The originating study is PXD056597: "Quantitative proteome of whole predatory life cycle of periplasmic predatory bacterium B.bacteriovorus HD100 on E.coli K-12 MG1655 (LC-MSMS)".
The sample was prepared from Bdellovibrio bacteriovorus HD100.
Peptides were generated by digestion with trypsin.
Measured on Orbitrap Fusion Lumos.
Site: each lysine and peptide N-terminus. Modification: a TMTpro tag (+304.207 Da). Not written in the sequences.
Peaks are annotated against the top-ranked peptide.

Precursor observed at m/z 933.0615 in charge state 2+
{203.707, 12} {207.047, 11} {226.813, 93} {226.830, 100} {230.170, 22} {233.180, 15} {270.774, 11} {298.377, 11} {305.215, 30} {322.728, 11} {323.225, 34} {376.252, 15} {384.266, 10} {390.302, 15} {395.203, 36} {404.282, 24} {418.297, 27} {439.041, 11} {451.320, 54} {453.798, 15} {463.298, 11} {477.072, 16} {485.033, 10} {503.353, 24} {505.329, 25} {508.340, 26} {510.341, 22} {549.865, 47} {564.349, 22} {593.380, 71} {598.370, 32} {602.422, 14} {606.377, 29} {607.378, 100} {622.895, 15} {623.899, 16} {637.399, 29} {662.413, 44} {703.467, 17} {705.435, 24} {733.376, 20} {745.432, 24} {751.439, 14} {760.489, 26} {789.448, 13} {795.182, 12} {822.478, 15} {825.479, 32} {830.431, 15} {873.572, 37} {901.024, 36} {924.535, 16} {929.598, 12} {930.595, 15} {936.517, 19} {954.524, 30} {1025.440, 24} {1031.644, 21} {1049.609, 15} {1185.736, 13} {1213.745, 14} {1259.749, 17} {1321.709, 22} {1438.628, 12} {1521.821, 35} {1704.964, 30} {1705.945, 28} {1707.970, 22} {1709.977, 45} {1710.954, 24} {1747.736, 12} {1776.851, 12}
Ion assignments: intact tag (305.215), a1 (390.302), b1 (418.297), y1 (451.320), b2 (505.329), y2 (508.340), b3 (606.377), y4 (751.439), y5 (822.478), prec-NH3 2+ (924.535), b6 (929.598), y6 (936.517), y7 (1049.609), y9 (1259.749)
ID: ISTPILNAGWGK
Confidence: 0.99
Other candidates: none close
Mods: only the fixed ones
Chemical formula: C74[13C]14H143N17[15N]4O22
Error: +0.9 ppm
Explained intensity: 17%
Protein match: Aspartate carbamoyltransferase (pyrB, Q6MPJ8)
Position in protein: 120-131
Organism: Bdellovibrio bacteriovorus
Neutral mass: 1864.108 Da